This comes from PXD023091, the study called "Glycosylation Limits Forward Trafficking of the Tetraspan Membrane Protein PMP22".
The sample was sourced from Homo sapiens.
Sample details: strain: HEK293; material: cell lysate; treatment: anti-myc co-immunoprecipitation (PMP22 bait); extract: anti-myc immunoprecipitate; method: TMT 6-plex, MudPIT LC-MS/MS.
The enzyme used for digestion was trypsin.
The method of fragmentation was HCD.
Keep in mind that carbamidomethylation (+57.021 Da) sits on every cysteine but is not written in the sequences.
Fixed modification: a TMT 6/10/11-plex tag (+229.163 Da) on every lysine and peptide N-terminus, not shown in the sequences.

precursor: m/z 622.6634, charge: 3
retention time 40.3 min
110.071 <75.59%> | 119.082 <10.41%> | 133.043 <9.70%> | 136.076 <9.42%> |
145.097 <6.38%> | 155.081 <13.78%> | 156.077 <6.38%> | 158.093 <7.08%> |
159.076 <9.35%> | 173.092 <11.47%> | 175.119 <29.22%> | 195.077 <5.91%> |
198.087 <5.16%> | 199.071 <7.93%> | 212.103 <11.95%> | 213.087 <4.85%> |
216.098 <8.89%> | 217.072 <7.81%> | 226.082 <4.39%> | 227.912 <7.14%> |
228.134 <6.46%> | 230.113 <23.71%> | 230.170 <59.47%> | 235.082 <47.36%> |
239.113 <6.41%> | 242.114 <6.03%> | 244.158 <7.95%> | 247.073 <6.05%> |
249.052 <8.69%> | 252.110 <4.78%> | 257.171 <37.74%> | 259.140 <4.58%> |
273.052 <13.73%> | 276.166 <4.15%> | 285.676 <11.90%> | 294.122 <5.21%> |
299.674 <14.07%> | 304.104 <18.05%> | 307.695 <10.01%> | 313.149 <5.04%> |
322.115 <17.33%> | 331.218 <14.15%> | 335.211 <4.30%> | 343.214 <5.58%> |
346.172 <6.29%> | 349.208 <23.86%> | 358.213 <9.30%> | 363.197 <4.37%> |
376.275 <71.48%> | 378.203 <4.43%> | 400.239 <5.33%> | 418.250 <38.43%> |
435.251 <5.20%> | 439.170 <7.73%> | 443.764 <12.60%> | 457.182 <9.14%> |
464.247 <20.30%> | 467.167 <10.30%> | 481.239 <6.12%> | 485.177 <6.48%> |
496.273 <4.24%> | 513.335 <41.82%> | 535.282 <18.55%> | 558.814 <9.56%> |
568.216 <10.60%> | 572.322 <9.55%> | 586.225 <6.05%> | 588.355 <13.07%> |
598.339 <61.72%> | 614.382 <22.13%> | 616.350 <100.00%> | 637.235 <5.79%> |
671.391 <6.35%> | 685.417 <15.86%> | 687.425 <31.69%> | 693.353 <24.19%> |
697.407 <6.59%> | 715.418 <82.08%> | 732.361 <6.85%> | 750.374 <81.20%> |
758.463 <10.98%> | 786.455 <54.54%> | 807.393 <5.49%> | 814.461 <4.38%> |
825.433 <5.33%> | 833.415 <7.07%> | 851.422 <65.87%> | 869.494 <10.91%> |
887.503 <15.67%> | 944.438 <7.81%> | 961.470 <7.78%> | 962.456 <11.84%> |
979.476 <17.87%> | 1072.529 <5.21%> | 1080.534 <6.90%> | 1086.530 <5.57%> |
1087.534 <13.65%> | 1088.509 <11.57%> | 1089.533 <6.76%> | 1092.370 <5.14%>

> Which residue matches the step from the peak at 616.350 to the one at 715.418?
Gap 99.068: valine (V), residue mass 99.068.

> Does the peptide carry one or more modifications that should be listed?
No, there is none to report.

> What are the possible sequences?
TSPTVATQTGASATSTR
Confidence in the match: 99%
Alternative assignments: -

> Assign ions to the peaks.
175.119 y1
276.166 y2
363.197 y3
464.247 y4
535.282 y5
693.353 y7
750.374 y8
851.422 y9
979.476 y10
1080.534 y11
331.218 b1
418.250 b2
616.350 b4
715.418 b5
786.455 b6
887.503 b7
158.093 y1-NH3
259.140 y2-NH3
346.172 y3-NH3
732.361 y8-H2O
833.415 y9-H2O
961.470 y10-H2O
962.456 y10-NH3
481.239 y10-H2O++
400.239 b2-H2O
598.339 b4-H2O
697.407 b5-H2O
869.494 b7-H2O
588.355 a4
687.425 a5
758.463 a6
145.097 internal-AT-CO
155.081 internal-AT-H2O
159.076 internal-TG
173.092 internal-AT
198.087 internal-GAS-H2O
212.103 internal-TQ-H2O
216.098 internal-GAS
230.113 internal-TQ
230.170 tag ion

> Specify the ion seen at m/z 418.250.
The ion b2 gives the peak at m/z 418.250; it corresponds to the first 2 residues (TS), charge 1+.